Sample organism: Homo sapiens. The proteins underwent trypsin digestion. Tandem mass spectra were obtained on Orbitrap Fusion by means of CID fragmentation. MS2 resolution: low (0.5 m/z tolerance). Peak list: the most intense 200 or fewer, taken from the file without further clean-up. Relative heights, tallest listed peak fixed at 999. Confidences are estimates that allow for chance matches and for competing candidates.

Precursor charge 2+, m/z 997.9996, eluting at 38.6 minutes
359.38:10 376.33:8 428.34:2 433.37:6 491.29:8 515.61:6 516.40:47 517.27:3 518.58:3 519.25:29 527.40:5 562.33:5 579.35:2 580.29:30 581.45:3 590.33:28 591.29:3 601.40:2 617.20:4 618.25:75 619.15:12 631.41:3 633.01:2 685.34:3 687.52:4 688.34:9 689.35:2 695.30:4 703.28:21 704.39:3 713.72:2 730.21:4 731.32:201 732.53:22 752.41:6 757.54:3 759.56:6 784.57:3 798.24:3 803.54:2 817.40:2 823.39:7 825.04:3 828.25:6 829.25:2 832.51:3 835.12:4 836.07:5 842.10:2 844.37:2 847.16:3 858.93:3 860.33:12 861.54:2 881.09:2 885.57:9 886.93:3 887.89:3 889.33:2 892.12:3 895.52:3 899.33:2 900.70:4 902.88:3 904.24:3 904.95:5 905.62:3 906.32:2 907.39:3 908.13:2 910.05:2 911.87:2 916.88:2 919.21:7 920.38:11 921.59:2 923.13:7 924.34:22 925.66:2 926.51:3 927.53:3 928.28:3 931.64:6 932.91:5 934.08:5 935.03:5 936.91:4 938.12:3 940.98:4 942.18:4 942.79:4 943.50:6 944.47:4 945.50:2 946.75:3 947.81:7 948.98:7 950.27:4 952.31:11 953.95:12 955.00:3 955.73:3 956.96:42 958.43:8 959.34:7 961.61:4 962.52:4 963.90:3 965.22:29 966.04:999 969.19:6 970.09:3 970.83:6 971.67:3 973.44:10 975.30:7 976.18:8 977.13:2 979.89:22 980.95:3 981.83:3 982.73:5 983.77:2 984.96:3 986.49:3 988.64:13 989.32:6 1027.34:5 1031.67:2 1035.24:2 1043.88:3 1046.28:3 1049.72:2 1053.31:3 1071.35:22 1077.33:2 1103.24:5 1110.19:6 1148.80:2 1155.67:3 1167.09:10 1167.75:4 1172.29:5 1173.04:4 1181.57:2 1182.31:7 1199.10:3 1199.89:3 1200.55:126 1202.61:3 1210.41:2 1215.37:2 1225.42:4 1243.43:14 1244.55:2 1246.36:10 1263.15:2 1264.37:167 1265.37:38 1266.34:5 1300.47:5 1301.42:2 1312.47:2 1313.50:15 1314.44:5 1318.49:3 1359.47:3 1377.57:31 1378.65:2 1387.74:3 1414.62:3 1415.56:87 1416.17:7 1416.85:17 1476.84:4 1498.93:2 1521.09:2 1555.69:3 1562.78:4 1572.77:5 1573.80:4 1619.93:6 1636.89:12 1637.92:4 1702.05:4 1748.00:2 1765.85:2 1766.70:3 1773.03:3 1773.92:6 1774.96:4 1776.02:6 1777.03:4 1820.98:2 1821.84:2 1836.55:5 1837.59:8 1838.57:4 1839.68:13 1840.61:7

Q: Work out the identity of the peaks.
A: 519.25: b2, 580.29: y3, 581.45: y3+i, 590.33: a3, 618.25: b3, 619.15: b3+i, 703.28: a4, 731.32: b4, 1071.35: b8, 1264.37: y11, 1265.37: y11+i, 1377.57: y12, 1378.65: y12+i, 1415.56: b12

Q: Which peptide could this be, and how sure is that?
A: [TMT6plex]-EC[Carbamidomethyl]VLPGGETAGDM[Oxidation]GK[TMT6plex] (high)

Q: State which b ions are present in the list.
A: b2, b3, b4, b8 and b12.

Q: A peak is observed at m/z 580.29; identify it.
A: m/z 580.29 is assigned as y3, that is, the last 3 residues (MGK), charge 1+.

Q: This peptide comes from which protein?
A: DNA mismatch repair protein Msh2 (MSH2, P43246), residues 198 to 212.

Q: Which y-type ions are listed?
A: y3, y11 and y12.